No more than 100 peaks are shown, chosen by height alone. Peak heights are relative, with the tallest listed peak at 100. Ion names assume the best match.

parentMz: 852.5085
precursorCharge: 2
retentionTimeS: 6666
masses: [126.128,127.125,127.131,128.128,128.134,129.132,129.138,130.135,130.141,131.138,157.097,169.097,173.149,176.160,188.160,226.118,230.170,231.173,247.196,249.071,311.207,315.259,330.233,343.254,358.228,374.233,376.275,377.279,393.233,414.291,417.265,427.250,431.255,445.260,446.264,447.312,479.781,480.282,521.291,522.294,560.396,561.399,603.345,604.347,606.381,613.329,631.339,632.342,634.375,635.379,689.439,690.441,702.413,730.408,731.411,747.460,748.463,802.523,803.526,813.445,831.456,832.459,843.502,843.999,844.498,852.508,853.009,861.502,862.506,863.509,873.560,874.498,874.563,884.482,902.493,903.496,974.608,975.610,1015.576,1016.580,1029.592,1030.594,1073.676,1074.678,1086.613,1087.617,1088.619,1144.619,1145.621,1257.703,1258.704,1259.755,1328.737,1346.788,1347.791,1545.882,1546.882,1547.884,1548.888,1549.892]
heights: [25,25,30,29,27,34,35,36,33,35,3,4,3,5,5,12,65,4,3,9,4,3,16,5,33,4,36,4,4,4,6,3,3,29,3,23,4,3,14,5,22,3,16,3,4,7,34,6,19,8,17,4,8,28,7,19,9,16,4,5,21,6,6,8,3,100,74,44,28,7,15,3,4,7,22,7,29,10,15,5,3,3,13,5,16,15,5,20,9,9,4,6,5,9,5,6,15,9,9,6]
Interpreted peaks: 376.28 (y1) | 447.31 (y2) | 560.40 (y3) | 689.44 (y4) | 802.52 (y5) | 873.56 (y6) | 974.61 (y7) | 1073.68 (y8) | 1259.76 (y9) | 1346.79 (y10) | 358.23 (b1) | 445.26 (b2) | 631.34 (b3) | 730.41 (b4) | 831.46 (b5) | 902.49 (b6) | 1015.58 (b7) | 1144.62 (b8) | 1257.70 (b9) | 1328.74 (b10) | 427.25 (b2-18) | 613.33 (b3-18) | 813.45 (b5-18) | 884.48 (b6-18) | 330.23 (a1) | 417.27 (a2) | 603.35 (a3) | 702.41 (a4) | 874.50 (a6) | 843.50 (parent-18^2+) | 844.00 (parent-17^2+) | 852.51 (parent^2+) | 230.17 (cleaved tag) | 126.13 (reporter) | 127.13 (reporter) | 127.13 (reporter) | 128.13 (reporter) | 128.13 (reporter) | 129.13 (reporter) | 129.14 (reporter) | 130.14 (reporter) | 130.14 (reporter) | 131.14 (reporter) | 231.17 (cleaved tag iso1) | 377.28 (y1 iso1) | 446.26 (b2 iso1) | 561.40 (y3 iso1) | 604.35 (a3 iso1) | 632.34 (b3 iso1) | 690.44 (y4 iso1) | 731.41 (b4 iso1) | 803.53 (y5 iso1) | 832.46 (b5 iso1) | 844.50 (parent-17^2+ iso1) | 853.01 (parent^2+ iso1) | 874.56 (y6 iso1) | 903.50 (b6 iso1) | 975.61 (y7 iso1) | 1016.58 (b7 iso1) | 1074.68 (y8 iso1) | 1145.62 (b8 iso1) | 1258.70 (b9 iso1) | 1347.79 (y10 iso1)
Potential peptides:
1. (tmt)-QSWVTALELAK(tmt)	99%
Elemental formula: C73[13C]8H132N16[15N]2O21
Theoretical neutral mass: 1703.0024 Da
Precursor mass error: +0.1 ppm
Intensity explained: 78%
Backbone bonds with an ion: 10 of 10
Protein match: Oxysterol-binding protein (Osbp, O18397)
Position in protein: 96-106
Species: Drosophila melanogaster

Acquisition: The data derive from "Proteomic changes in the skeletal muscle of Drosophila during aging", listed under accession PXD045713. Sample source (organism): Drosophila melanogaster. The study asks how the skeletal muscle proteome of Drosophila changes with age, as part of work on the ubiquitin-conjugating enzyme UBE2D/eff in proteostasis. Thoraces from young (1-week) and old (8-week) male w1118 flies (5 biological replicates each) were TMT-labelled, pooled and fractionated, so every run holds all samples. Experimental condition: run type: fraction series; strain: w1118; material: thorax (skeletal muscle), male; mixed conditions: age 1 week and 8 weeks; fraction: 6. Cleavage enzyme: trypsin. Spectra from Orbitrap Fusion, fragmentation method HCD.